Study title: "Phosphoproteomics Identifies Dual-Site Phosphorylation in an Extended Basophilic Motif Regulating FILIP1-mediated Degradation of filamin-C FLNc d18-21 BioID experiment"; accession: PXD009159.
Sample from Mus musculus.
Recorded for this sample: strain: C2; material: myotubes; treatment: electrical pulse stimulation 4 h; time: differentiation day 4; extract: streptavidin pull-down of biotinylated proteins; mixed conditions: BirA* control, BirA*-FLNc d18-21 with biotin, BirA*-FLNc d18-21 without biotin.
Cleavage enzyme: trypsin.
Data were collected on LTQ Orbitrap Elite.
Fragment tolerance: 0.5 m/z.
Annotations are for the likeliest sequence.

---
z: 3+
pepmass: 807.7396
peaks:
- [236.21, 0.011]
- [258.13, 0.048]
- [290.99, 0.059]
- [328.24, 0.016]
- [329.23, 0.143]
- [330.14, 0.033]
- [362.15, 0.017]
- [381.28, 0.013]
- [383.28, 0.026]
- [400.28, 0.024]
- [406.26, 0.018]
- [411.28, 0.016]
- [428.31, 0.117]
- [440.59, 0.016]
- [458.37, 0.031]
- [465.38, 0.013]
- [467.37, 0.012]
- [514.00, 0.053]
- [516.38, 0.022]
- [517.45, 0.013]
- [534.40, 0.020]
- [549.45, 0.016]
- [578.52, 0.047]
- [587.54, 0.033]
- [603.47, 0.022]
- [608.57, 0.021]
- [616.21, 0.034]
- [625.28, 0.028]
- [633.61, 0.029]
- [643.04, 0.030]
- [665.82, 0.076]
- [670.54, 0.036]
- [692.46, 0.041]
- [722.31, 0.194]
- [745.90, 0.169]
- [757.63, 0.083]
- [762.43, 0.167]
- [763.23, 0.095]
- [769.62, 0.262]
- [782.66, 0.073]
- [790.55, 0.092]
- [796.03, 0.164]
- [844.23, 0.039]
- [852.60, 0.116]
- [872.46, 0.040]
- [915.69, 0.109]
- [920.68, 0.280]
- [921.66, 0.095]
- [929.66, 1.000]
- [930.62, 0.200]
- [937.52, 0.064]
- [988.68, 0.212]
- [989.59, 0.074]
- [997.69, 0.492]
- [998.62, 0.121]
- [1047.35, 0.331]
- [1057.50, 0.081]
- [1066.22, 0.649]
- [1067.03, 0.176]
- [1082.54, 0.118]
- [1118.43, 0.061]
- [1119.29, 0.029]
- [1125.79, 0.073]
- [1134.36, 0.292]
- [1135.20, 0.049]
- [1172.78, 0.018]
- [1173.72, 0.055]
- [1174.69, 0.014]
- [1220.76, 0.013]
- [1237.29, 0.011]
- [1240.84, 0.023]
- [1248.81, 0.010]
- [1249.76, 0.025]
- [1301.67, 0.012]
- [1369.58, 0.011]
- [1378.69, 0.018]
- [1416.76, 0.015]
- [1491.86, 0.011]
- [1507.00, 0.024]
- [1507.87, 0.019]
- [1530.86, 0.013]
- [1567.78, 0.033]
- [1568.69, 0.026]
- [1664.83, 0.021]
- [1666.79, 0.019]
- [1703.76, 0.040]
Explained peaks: {"b3": 258.13, "b4": 329.23, "a5": 400.28, "b5": 428.31, "y8++": 458.37, "y4-H2O": 516.38, "y4": 534.40, "y10++": 587.54, "y11-H2O++": 643.04, "y5": 670.54, "y19+++": 722.31, "y6": 757.63, "b8": 762.43, "b8 iso1": 763.23, "y21+++": 769.62, "y8": 915.69, "y16-H2O++": 920.68, "y16++": 929.66, "y17-H2O++ or b10-NH3": 988.68, "y17++": 997.69, "y18++": 1047.35, "b20++": 1066.22, "y19++": 1082.54, "y20++": 1118.43, "b21++": 1134.36, "y10": 1173.72, "y10 iso1": 1174.69, "y12": 1416.76, "b14": 1507.00, "b14 iso1": 1507.87, "y13": 1530.86, "b16": 1664.83}
Candidates: {"DAAAVK(+8)PTENNEEESASK(+8)QDK(+8)K(+8)": 0.99}
PTMs: a heavy SILAC label on K6, a heavy SILAC label on K18, a heavy SILAC label on K21 and a heavy SILAC label on K22
Molecular formula: C73[13C]24H161N21[15N]8O41
Theoretical neutral mass: 2420.1973 Da
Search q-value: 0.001
Protein: Eukaryotic translation initiation factor 5B (Eif5b, Q05D44)
Residues: 77-98
Observed mass: 2420.197 Da
Order taken from the database: P7-T8, N11-E12, S15-A16, Q19-D20